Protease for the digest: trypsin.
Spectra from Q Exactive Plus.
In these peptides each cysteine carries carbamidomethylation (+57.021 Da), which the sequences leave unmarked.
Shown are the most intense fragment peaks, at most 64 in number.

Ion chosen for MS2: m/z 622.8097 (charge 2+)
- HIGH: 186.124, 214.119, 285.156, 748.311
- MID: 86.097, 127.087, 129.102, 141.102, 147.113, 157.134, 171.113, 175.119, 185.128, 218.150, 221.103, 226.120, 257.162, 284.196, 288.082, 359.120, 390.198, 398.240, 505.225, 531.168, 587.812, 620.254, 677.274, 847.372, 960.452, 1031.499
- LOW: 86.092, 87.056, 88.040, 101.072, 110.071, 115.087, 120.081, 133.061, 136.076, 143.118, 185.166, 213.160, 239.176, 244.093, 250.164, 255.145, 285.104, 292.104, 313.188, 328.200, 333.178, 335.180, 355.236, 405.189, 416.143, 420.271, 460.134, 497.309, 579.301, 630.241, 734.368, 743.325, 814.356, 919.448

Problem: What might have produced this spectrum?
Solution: NVALVAGDN[Deamidated]GDAK (99%)

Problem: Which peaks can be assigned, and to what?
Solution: 86.097: immonium L/I | 87.056: a1 | 88.040: immonium D | 129.102: y1-H2O | 143.118: int(VA-CO) | 147.113: y1 | 157.134: int(AL-CO) | 171.113: int(VA) | 185.128: int(AL) | 185.166: int(LV-CO) | 186.124: a2 | 213.160: int(LV) | 214.119: b2 | 218.150: y2 | 244.093: int(AGD) | 257.162: a3 | 284.196: int(VAL) | 285.156: b3 | 288.082: int(GDN[Deamidated]) | 333.178: y3 | 355.236: int(ALVA) | 359.120: int(AGDN[Deamidated]) | 390.198: y4 | 398.240: b4 | 497.309: b5 | 505.225: y5 | 620.254: y6 | 677.274: y7 | 748.311: y8 | 847.372: y9 | 1031.499: y11

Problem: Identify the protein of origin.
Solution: Extracellular matrix protein 1 (ECM1, A0A8I3P5P0), residues 528 to 540; it is shared, with other genes numbering 4.

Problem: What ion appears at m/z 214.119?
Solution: m/z 214.119 is identified as b2, representing the first 2 residues (NV), charge 1+.